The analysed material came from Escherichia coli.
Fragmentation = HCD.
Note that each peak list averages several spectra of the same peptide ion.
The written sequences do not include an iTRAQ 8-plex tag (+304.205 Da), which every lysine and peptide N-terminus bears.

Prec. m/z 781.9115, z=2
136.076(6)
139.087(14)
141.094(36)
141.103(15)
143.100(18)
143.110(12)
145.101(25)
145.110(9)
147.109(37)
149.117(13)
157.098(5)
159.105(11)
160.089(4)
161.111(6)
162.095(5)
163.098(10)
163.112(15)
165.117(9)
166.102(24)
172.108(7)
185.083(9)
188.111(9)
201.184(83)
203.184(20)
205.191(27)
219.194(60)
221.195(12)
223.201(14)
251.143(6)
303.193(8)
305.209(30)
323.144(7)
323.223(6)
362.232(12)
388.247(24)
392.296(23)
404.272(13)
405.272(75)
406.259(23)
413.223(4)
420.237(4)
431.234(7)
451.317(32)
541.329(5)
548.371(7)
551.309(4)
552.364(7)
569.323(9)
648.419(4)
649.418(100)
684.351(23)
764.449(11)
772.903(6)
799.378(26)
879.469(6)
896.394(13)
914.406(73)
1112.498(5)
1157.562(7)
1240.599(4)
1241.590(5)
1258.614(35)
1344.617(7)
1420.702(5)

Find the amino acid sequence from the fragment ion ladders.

The precursor m/z of 781.9115 at charge 2+ translates to a neutral mass of 1561.808 Da.

y ions in order from the C-terminus, measured from water plus a proton (19.018):
y1 451.317: +432.299 = K(+304.21)
y2 552.364: +101.047 = T
y3 649.418: +97.054 = P
y4 764.449: +115.031 = D
y5 879.469: +115.020 = D
y7 1157.562: +278.093 = maybe D + Y, or F + M, or M + M(+15.99); order not shown
The gap from the last y ion to the whole peptide (MH+) is 405.25, which corresponds to T with the terminal +304.21

b series, N-terminal residue first, counted from a proton (1.007):
b1 406.259: +405.252 = T with the terminal +304.21
b2 569.323: +163.064 = Y
b3 684.351: +115.028 = D
b4 799.378: +115.027 = D
b5 914.406: +115.028 = D
b7 1112.498: +198.092 = maybe P + T; order not shown
Spacing between the final b ion and MH+ minus water: 432.31 = K(+304.21)

The spectrum matches TYDDDPTK, whose calculated mass is 1561.809 Da.

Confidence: 0.99
Fragment ions: {"136.076": "Y immonium", "305.209": "cleaved tag", "406.259": "b1", "431.234": "y5-H2O^2", "451.317": "y1", "541.329": "a2", "551.309": "b2-H2O", "552.364": "y2", "569.323": "b2", "649.418": "y3", "684.351": "b3", "764.449": "y4", "772.903": "precursor-H2O^2", "799.378": "b4", "879.469": "y5", "896.394": "b5-H2O", "914.406": "b5", "1112.498": "b7", "1157.562": "y7"}